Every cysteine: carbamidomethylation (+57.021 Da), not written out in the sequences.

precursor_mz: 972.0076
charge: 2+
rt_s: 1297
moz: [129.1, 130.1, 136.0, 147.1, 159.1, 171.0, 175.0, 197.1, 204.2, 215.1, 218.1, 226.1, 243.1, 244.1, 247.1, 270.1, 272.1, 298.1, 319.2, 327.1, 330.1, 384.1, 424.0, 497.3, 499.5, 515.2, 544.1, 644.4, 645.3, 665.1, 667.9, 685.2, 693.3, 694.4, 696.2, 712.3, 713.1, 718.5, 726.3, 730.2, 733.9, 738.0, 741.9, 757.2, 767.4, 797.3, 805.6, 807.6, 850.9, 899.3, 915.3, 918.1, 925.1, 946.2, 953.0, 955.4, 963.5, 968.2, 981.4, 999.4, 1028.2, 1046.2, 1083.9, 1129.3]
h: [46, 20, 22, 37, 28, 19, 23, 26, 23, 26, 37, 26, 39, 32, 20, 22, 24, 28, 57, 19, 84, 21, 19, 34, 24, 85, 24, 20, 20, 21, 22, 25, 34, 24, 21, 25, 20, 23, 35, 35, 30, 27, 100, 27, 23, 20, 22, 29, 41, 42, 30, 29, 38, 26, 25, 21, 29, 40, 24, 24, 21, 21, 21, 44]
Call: IESMPKEELELEPVTAK
Confidence in the match: almost certain, 99%
Theoretical neutral mass: 1941.9969 Da | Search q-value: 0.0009 | Precursor neutral mass: 1942.001 Da | Order taken from the database: K6-E8, L9-L11, P13-V14
Annotation:
  129.1 y1-H2O
  147.1 y1
  215.1 a2
  218.1 y2
  243.1 b2
  319.2 y3
  330.1 b3
  497.3 y5-H2O
  515.2 y5
  644.4 y6
  693.3 y12++
  741.9 y13++
  797.3 b7-H2O
  807.6 y14++
  850.9 y15++
  915.3 y16++
  999.4 y9

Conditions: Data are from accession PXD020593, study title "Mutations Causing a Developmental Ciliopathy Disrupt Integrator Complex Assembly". Organisms in this study: Drosophila melanogaster and Homo sapiens. Conditions of this sample: strain: S2. Protein digestion was performed with trypsin. The mass spectrometer used for acquisition was Orbitrap Fusion. Fragment masses are of low resolution, good to about 0.5 m/z.